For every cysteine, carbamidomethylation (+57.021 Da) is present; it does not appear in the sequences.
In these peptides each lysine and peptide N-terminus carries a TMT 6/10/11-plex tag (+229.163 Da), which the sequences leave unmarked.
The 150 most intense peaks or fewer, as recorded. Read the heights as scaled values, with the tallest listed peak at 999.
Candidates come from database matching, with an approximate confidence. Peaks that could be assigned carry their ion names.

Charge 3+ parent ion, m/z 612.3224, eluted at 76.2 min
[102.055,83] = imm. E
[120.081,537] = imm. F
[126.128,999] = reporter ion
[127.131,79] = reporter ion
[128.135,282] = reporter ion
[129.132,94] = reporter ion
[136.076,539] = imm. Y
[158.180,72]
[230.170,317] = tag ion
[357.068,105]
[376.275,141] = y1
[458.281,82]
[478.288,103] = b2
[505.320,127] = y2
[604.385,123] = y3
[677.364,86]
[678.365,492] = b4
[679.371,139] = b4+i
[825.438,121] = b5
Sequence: TFAEFYQDVEK, probability 99%
Mods: only the fixed ones
Chemical formula: C80[13C]8H129N15[15N]2O25
Theoretical neutral mass: 1833.9555 Da
Precursor error: -5.5 ppm
Share of listed intensity explained: 92%
Bond coverage: 6 of 10
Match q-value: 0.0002
Protein match: Medium-chain acyl-CoA ligase ACSF2, mitochondrial (acsf2, Q0P4F7)
Residues: 95-105
Taxon: Danio rerio

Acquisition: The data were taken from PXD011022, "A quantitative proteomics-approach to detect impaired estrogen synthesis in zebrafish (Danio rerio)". The sample is from Danio rerio. The sample: material: liver; time: 21 days exposure. Cleavage enzyme: trypsin. What were the spectra measured on? Q Exactive.